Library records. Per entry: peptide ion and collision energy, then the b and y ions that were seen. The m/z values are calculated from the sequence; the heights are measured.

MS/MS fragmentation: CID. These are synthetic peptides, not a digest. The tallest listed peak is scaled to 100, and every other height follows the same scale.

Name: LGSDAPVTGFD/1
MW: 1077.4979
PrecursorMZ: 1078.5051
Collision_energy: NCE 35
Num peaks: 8
373.172 1 b4
439.182 5 y4
444.209 3 b5
635.304 60 y6
640.330 31 b7
741.378 27 b8
798.399 20 b9
945.468 100 b10

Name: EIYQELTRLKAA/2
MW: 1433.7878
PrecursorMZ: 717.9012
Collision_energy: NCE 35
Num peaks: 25
243.134 2 b2
289.187 4 y3
386.756 1 y7^2+
402.271 4 y4
406.197 1 b3
515.306 3 y9^2+
517.269 11 b8^2+
534.256 4 b4
558.372 10 y5
573.811 2 b9^2+
596.838 23 y10^2+
637.859 9 b10^2+
653.380 4 y11^2+
659.420 18 y6
663.298 5 b5
673.377 100 b11^2+
772.504 13 y7
776.383 2 b6
877.430 2 b7
901.547 14 y8
1029.605 8 y9
1033.531 21 b8
1146.615 57 b9
1192.668 6 y10
1274.710 3 b10

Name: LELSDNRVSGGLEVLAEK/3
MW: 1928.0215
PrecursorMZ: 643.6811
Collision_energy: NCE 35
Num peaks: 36
243.134 19 b2
347.193 2 y3
356.218 5 b3
401.239 1 y7^2+
414.714 3 b7^2+
443.250 2 b4
458.261 1 y9^2+
460.277 3 y4
464.248 3 b8^2+
501.777 1 y10^2+
507.764 4 b9^2+
536.275 2 b10^2+
551.311 2 y11^2+
558.277 4 b5
559.345 6 y5
564.786 2 b11^2+
621.328 6 b12^2+
629.362 4 y12^2+
672.320 1 b6
685.849 3 b13^2+
686.383 21 y13^2+
688.388 9 y6
735.383 3 b14^2+
743.897 8 y14^2+
787.413 34 y15^2+
791.925 2 b15^2+
801.472 2 y7
827.444 2 b16^2+
828.421 2 b7
843.955 100 y16^2+
858.493 4 y8
891.965 3 b17^2+
908.476 13 y17^2+
915.515 5 y9
927.489 1 b8
1002.547 6 y10

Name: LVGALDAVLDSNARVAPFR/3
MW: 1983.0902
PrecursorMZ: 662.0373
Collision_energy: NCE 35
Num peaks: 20
213.160 3 b2
270.181 1 b3
341.218 2 b4
408.746 2 y7^2+
454.302 5 b5
465.767 2 y8^2+
509.283 5 y9^2+
566.797 9 y10^2+
569.329 2 b6
623.339 16 y11^2+
640.366 3 b7
672.873 9 y12^2+
708.391 6 y13^2+
739.435 3 b8
765.905 25 y14^2+
822.447 23 y15^2+
852.519 3 b9
857.965 2 y16^2+
886.476 100 y17^2+
936.010 1 y18^2+

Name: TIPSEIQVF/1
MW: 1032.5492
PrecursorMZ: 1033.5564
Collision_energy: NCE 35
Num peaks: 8
393.213 3 y3
399.224 2 b4
506.297 2 y4
641.350 7 b6
722.372 4 y6
769.409 12 b7
819.425 100 y7
868.477 82 b8

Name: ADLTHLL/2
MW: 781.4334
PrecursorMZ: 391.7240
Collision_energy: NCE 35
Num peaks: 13
132.102 6 y1
187.071 39 b2
245.186 4 y2
298.692 16 y5^2+
300.155 14 b3
326.177 3 b6^2+
356.205 3 y6^2+
401.203 3 b4
483.293 50 y4
538.262 3 b5
596.377 100 y5
651.346 13 b6
711.404 9 y6

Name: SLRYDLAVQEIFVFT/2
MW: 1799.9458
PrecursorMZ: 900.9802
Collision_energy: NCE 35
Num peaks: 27
267.134 4 y2
357.224 6 b3
366.202 2 y3
513.271 9 y4
520.288 2 b4
588.306 8 b10^2+
626.355 4 y5
635.315 8 b5
644.848 19 b11^2+
718.383 67 b12^2+
748.399 11 b6
755.397 8 y6
767.917 100 b13^2+
800.922 2 y13^2+
819.436 15 b7
841.451 85 b14^2+
857.464 2 y14^2+
883.456 19 y7
918.504 32 b8
982.524 4 y8
1046.563 11 b9
1053.562 2 y9
1166.646 2 y10
1175.605 10 b10
1288.690 33 b11
1435.758 19 b12
1534.826 20 b13

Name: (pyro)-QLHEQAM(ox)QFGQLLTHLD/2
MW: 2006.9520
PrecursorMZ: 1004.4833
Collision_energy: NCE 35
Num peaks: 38
362.182 14 b3
384.188 29 y3
483.211 5 b8^2+
485.235 47 y4
491.225 21 b4
556.745 7 b9^2+
585.256 15 b10^2+
598.320 35 y5
619.283 41 b5
649.285 13 b11^2+
690.321 43 b6
695.345 12 y12^2+
705.827 13 b12^2+
711.404 37 y6
759.375 13 y13^2+
762.369 3 b13^2+
812.893 10 b14^2+
823.896 18 y14^2+
837.356 42 b7
839.462 38 y7
881.422 84 b15^2+
892.425 54 y15^2+
896.484 67 y8
937.965 100 b16^2+
948.967 43 y16^2+
965.415 73 b8
1043.552 47 y9
1112.483 54 b9
1169.504 8 b10
1171.611 21 y10
1297.563 34 b11
1318.646 31 y11
1389.683 28 y12
1410.647 51 b12
1517.742 23 y13
1523.731 58 b13
1624.779 23 b14
1646.784 10 y14

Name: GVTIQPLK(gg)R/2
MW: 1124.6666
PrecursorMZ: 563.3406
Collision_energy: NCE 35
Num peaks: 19
175.119 19 y1
258.145 12 b3
314.200 1 y4^2+
371.229 18 b4
378.230 5 y5^2+
417.257 30 y2
434.772 17 y6^2+
476.285 5 b8^2+
485.296 39 y7^2+
499.287 16 b5
530.341 3 y3
534.830 15 y8^2+
596.340 1 b6
627.394 100 y4
709.424 12 b7
755.452 56 y5
868.536 6 y6
951.562 13 b8
969.584 2 y7

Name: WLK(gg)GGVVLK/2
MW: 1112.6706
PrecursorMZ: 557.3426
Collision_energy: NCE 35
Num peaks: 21
229.670 2 y4^2+
260.197 11 y2
286.692 2 y6^2+
300.171 20 b2
359.265 10 y3
378.214 2 b6^2+
407.761 22 y7^2+
427.748 4 b7^2+
458.334 7 y4
464.303 18 y8^2+
484.290 8 b8^2+
515.355 18 y5
542.309 59 b3
572.377 78 y6
599.330 2 b4
656.351 8 b5
755.420 13 b6
814.515 100 y7
854.488 14 b7
927.599 8 y8
967.572 19 b8

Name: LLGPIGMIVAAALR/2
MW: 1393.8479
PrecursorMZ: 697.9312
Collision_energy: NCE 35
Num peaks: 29
227.175 1 b2
284.197 2 b3
288.203 7 y2
357.237 1 y7^2+
359.240 6 y3
381.250 4 b4
430.277 16 y4
451.268 14 y9^2+
494.334 5 b5
501.314 15 y5
507.810 23 y10^2+
551.355 8 b6
556.336 37 y11^2+
584.847 100 y12^2+
600.383 21 y6
641.389 85 y13^2+
682.396 11 b7
713.467 20 y7
795.480 7 b8
844.507 13 y8
894.548 6 b9
901.529 31 y9
965.585 6 b10
1014.613 4 y10
1036.622 6 b11
1107.659 4 b12
1111.666 6 y11
1168.687 18 y12
1220.744 4 b13

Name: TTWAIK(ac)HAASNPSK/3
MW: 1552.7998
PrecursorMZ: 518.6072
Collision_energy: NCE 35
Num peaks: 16
203.103 7 b2
389.182 1 b3
406.206 3 y8^2+
440.737 1 b7^2+
445.241 3 y4
460.219 1 b4
476.256 2 b8^2+
491.259 5 y9^2+
511.775 2 b9^2+
532.273 2 y5
547.801 8 y10^2+
583.320 15 y11^2+
603.310 1 y6
674.347 1 y7
676.359 100 y12^2+
726.883 2 y13^2+